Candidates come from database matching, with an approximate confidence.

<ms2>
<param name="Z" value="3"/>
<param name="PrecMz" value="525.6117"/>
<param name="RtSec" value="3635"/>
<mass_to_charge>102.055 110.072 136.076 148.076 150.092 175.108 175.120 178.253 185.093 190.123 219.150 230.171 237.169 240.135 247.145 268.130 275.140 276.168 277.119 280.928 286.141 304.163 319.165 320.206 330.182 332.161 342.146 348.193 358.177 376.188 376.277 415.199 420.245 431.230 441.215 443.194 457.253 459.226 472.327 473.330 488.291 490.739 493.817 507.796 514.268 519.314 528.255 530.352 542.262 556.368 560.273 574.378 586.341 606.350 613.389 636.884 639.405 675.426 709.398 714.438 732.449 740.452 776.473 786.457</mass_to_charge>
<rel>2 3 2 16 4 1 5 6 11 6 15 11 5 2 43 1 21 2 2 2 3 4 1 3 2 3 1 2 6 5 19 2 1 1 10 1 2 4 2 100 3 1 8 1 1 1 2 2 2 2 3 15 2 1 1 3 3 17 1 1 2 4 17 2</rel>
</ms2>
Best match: [TMT6plex]-W[Trp->Kynurenin]VSGQEEHITR (0.25); other (0.75)
Precursor neutral mass: 1573.813 Da
Fragment annotation: 230.171: cleaved tag; 175.120: y(1); 110.072: imm(H); 276.168: y(2); 102.055: imm(E); 606.350: b(3); 420.245: b(1); 519.314: b(2)

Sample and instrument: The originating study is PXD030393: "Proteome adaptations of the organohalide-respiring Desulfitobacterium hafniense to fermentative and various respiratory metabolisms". Organism of origin: Desulfitobacterium hafniense DCB-2. The sample: strain: DCB-2; material: cells; extract: OFF-Gel peptide fraction; fraction: 03. Proteins were subjected to digestion with trypsin. Instrument = Orbitrap Fusion Lumos; fragmentation = HCD.